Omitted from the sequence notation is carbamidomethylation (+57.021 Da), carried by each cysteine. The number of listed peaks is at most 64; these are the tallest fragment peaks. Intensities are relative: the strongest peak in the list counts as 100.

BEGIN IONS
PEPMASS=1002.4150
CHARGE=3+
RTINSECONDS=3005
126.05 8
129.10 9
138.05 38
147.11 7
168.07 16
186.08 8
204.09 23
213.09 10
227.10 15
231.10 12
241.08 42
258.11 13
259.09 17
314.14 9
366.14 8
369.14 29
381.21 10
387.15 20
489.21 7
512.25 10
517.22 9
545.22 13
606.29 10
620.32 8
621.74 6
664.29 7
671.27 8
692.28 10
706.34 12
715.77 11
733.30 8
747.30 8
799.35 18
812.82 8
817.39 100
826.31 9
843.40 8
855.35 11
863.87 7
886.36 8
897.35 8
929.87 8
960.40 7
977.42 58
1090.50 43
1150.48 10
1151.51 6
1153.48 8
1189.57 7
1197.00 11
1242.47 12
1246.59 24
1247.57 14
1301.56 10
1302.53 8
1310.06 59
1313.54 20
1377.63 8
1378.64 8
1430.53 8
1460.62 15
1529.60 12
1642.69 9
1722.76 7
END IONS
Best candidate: EEQPESGGCTHASEEMGVLCPNGCELK (prob. 99%)
Modified residues: only the fixed ones
Monoisotopic mass: 3004.2307 Da
Mass error: -2.5 ppm
Explained intensity: 55%
Bonds covered: 13 of 26
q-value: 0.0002
Taxon: Dicentrarchus labrax
Order taken from the database: P4-E5, G7-A12, S13-E15, P21-N22, G23-L26
Peak annotations: y1+ +K at 147.11, y5+ at 606.29, y7+ +PN at 817.39, y8+ +C at 977.42, y8++ at 489.21, y9+ +L at 1090.50, y10+ +V at 1189.57, y11+ +G at 1246.59, y12+ +M at 1377.63, y15+ +SEE at 1722.76, y21++ at 1153.48, y22++ +S at 1197.00, y24++ +PE at 1310.06, b2+ +EE at 259.09, b3+ +Q at 387.15, y1-H2O+ at 129.10, y8-NH3+ at 960.40, b2-H2O+ at 241.08, b3-H2O+ at 369.14, a2+ at 231.10, internal PE at 227.10, internal EQ at 258.11, internal PES at 314.14, y12+ isotope at 1378.64

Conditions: In terms of species, the sample is from Dicentrarchus labrax. Sample details: material: blood serum. Proteolysis was carried out with trypsin. Instrument of acquisition: Orbitrap Exploris 480.